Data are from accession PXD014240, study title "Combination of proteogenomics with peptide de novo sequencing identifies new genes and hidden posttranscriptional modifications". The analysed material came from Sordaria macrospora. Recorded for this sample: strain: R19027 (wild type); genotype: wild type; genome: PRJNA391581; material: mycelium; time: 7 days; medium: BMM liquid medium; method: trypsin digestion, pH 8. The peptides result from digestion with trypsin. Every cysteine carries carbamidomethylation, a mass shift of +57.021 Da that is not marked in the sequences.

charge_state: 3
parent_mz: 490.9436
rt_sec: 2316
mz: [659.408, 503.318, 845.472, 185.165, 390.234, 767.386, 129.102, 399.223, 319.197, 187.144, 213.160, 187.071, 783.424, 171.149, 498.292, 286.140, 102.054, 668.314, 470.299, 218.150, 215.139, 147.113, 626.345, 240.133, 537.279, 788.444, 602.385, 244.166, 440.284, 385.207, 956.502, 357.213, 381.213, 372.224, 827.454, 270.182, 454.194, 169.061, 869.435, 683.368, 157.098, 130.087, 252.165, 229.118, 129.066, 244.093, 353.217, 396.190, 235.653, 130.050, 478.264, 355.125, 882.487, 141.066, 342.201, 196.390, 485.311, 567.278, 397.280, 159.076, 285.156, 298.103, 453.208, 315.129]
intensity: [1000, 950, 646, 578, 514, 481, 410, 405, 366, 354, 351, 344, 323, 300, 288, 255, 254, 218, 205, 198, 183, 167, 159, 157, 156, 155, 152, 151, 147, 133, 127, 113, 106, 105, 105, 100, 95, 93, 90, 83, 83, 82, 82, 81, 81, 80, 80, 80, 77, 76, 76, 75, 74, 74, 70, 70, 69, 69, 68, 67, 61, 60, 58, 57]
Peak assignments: 102.054 is immonium E; 129.102 is y1-H2O; 130.087 is y1-NH3; 147.113 is y1; 157.098 is int GV; 159.076 is int EG-CO; 169.061 is int EG-H2O; 185.165 is a2; 187.071 is int EG; 213.160 is b2; 218.150 is y2; 229.118 is int VE; 244.093 is int GEG; 252.165 is y5^2; 270.182 is int GVI; 285.156 is int GVQ; 286.140 is int VEG; 315.129 is int QGE; 319.197 is y3; 342.201 is b3; 357.213 is int IATA; 372.224 is y4-H2O; 381.213 is b4-H2O; 385.207 is int VEGV; 390.234 is y4; 399.223 is b4; 470.299 is a5; 478.264 is y10-H2O^2; 485.311 is y5-H2O; 498.292 is b5; 503.318 is y5; 602.385 is y6; 626.345 is b6; 659.408 is y7; 683.368 is b7; 788.444 is y8; 827.454 is y9-H2O; 845.472 is y9; 869.435 is b9; 956.502 is y10-NH3
Call: IVEGVQGEGVIATAK
Estimated confidence: almost certain, 99%
Other possibilities: none
Modifications: none
Formula: C64H111N17O22
Calculated mass: 1469.8090 Da
Error: +0.0 ppm
Explained intensity: 73%
From protein: beta-glucosidase (SMACR_03290, A0A8S9A298)
Residues: 235-249
Measured neutral mass: 1469.809 Da
Residues whose order the peaks leave open: I1-V2